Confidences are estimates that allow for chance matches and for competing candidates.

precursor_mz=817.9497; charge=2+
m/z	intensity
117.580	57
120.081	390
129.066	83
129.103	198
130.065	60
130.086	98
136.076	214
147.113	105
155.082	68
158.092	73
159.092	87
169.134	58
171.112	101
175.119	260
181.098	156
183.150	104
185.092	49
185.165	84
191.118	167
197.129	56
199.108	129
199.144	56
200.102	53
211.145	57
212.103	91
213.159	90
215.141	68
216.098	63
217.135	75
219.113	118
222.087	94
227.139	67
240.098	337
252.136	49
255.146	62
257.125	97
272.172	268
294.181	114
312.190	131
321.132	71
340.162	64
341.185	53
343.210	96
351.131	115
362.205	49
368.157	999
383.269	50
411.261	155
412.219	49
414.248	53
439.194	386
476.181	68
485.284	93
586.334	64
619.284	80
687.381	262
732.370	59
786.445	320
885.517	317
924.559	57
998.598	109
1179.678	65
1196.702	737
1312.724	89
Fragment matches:
* 158.09 = y1-NH3
* 171.11 = internal-PT-CO
* 175.12 = y1
* 181.10 = internal-PT-H2O
* 185.17 = internal-LV-CO
* 197.13 = internal-TL-H2O
* 199.11 = internal-PT
* 199.14 = internal-VV
* 200.10 = internal-QA
* 212.10 = a2
* 213.16 = internal-LV
* 215.14 = internal-TL
* 222.09 = b2-H2O
* 240.10 = b2
* 255.15 = y2-NH3
* 257.13 = internal-QQ
* 272.17 = y2
* 294.18 = internal-PTL-H2O
* 312.19 = internal-PTL
* 340.16 = a3
* 343.21 = y3
* 351.13 = b3-NH3
* 368.16 = b3
* 411.26 = internal-PTLV
* 414.25 = y4
* 439.19 = b4
* 485.28 = y5
* 586.33 = y6
* 619.28 = b6-H2O
* 687.38 = y7
* 732.37 = b7-H2O
* 786.45 = y8
* 885.52 = y9
* 998.60 = y10
* 1179.68 = y12-NH3
* 1196.70 = y12
Putative peptide: (-17.03)-QQQAPTLVVTTAAAPR (prob. 0.99)
Matched intensity: 70%; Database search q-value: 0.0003; Protein: Riboflavin biosynthesis protein RibD (ribD, A0A0K2GFG4); Protein's organism: Nitrospira moscoviensis; Measured neutral mass: 1633.885 Da

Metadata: Origin (species): Nitrospira moscoviensis. Sample conditions: strain: M-1; genome: NZ_CP011801.1; material: cells; medium: NOB mineral salts medium with nitrite; setting: membrane bioreactor, steady state; extract: membrane protein fraction (DDM solubilised). Digested with trypsin. Measured on Q Exactive.